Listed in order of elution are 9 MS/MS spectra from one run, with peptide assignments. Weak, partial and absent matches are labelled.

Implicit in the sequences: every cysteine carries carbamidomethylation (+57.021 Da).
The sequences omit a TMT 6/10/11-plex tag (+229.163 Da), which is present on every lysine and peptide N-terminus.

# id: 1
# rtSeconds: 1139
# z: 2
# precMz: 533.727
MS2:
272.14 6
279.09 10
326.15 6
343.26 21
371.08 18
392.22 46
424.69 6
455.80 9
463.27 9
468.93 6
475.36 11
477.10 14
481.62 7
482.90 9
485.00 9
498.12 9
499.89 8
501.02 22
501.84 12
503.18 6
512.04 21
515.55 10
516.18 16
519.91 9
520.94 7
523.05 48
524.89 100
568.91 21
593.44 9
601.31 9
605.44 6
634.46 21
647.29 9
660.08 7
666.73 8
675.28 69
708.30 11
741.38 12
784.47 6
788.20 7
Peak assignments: none
First choice: not identified
Precursor neutral mass: 1065.439 Da

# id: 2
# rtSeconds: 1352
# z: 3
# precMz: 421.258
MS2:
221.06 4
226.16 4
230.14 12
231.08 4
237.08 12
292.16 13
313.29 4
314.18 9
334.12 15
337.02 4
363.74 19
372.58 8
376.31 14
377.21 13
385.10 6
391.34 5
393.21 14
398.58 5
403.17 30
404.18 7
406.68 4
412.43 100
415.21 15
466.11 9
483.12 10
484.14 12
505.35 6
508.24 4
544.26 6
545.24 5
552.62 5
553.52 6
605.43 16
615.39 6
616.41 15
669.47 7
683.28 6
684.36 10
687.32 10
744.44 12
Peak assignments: none
First choice: unidentified
Precursor neutral mass: 1260.752 Da

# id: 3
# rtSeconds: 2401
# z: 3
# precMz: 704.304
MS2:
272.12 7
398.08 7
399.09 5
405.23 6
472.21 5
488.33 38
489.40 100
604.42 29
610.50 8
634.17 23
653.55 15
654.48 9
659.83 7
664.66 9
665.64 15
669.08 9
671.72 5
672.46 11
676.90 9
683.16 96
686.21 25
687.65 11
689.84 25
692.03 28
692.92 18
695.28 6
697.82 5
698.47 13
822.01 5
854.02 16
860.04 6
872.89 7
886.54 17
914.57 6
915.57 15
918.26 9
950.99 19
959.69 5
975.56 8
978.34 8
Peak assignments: none
First choice: unidentified
Precursor neutral mass: 2109.890 Da

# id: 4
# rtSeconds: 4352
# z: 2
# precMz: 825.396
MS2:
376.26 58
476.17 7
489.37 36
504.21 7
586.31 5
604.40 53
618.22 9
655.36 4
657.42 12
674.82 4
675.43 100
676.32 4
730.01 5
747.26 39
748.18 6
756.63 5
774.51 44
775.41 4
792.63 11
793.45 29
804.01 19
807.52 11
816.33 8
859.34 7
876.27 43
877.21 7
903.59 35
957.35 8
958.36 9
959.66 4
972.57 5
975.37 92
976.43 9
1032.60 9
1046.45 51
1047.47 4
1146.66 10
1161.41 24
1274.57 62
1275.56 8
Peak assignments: none
First choice: no reliable match
Precursor neutral mass: 1648.777 Da

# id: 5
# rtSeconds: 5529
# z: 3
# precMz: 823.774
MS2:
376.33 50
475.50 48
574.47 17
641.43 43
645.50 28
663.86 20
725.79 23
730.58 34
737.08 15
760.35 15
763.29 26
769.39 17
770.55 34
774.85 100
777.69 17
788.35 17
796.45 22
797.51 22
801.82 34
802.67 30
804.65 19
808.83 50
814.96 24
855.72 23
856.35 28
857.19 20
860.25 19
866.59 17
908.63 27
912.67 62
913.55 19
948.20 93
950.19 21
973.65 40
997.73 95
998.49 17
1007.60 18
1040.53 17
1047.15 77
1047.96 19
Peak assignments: none
First choice: no confident match
Precursor neutral mass: 2468.300 Da

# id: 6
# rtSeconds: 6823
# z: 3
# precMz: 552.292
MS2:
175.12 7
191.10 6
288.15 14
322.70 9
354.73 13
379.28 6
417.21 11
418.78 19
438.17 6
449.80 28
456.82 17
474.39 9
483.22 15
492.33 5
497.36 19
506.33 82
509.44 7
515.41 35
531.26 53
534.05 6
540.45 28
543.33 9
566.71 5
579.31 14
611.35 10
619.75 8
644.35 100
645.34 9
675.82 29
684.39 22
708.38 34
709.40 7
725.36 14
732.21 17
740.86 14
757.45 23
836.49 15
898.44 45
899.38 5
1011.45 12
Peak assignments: none
First choice: no reliable match
Precursor neutral mass: 1653.854 Da

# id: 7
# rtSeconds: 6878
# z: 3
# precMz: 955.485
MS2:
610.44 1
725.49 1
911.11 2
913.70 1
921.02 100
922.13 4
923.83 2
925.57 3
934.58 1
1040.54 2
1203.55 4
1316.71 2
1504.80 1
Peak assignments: none
First choice: no peptide assigned
Precursor neutral mass: 2863.433 Da

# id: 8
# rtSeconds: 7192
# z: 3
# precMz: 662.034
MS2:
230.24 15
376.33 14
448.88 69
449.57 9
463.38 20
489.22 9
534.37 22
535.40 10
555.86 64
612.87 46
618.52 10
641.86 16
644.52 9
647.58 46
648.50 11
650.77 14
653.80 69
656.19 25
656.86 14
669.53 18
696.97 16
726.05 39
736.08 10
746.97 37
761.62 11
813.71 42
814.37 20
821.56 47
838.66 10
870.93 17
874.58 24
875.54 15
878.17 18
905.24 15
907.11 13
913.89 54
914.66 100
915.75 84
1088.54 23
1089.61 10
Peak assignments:
- 376.33: y1
- 489.22: y2
- 612.87: b9^2+
- 647.58: b10-H2O^2+ or b4
- 669.53: y10^2+
- 905.24: b7
First choice: NSESGNSRYSIALK [40%] or something else [60%]
Precursor neutral mass: 1983.080 Da

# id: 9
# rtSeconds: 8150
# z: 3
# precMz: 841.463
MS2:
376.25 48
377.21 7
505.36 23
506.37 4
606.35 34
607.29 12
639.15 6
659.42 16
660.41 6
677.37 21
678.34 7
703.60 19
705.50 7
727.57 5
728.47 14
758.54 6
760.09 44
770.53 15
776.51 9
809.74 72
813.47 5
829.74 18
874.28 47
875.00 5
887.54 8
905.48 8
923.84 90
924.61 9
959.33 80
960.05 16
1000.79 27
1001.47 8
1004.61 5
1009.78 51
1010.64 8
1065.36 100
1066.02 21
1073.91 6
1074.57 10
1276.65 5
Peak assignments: none
First choice: no peptide assigned
Precursor neutral mass: 2521.367 Da

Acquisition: Species: Homo sapiens. Recorded for this sample: fraction: 2. Proteins were subjected to digestion with trypsin. Mass spectrometer Orbitrap Fusion Lumos, fragmentation CID. Fragment m/z values are accurate only to about 0.5.